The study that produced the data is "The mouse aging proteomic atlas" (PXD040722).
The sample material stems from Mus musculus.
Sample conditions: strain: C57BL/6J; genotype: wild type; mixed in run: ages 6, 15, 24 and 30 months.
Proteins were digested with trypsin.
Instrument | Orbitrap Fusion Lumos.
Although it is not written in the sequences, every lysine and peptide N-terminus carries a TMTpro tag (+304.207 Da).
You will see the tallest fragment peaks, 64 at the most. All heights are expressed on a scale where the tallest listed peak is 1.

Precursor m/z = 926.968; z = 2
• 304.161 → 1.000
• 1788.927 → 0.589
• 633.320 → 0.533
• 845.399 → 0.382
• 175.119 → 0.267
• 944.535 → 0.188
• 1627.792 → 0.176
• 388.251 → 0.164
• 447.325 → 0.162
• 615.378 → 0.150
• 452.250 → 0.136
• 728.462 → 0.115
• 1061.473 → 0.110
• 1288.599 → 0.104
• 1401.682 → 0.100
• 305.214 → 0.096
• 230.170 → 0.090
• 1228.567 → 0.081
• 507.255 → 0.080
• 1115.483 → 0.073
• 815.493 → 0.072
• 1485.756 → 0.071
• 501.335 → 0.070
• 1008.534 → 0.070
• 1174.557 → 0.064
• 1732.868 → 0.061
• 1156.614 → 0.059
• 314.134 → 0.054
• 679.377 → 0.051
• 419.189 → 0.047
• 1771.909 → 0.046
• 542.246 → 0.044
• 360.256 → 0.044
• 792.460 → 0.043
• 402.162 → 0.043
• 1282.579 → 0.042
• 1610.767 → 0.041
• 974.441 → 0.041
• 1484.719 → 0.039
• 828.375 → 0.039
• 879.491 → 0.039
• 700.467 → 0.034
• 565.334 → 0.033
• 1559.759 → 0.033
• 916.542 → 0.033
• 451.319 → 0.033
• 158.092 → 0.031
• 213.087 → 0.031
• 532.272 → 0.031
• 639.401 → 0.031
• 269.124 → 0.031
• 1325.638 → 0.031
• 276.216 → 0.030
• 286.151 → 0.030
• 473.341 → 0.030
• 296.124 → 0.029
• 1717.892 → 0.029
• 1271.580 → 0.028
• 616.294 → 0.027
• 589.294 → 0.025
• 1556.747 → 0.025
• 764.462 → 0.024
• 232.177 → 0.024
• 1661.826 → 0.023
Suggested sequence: M[Oxidation]INLSEPDTIDER
Probability: 0.99
Other possibilities: none
Chemical formula: C71[13C]7H130N18[15N]2O29S
Share of listed intensity explained: 66%
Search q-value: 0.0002
Source protein: Plastin-1 (Pls1, Q3V0K9)
Measured neutral mass: 1851.921 Da
Assignments: 158.092 = y1-NH3, 175.119 = y1, 213.087 = int. PD, 286.151 = y2-H2O, 296.124 = int. SEP-H2O, 304.161 = y2, 305.214 = whole tag, 314.134 = int. SEP, 402.162 = y3-NH3, 419.189 = y3, 452.250 = b1, 501.335 = b2-CH4SO, 532.272 = y4, 542.246 = int. PDTID, 565.334 = b2, 615.378 = b3-CH4SO, 616.294 = y5-NH3, 633.320 = y5, 679.377 = b3, 728.462 = b4-CH4SO, 764.462 = a4, 792.460 = b4, 815.493 = b5-CH4SO, 828.375 = y7-NH3, 845.399 = y7, 879.491 = b5, 944.535 = b6-CH4SO, 974.441 = y8, 1008.534 = b6, 1061.473 = y9, 1156.614 = b8-CH4SO, 1174.557 = y10, 1271.580 = y11-NH3, 1288.599 = y11, 1401.682 = y12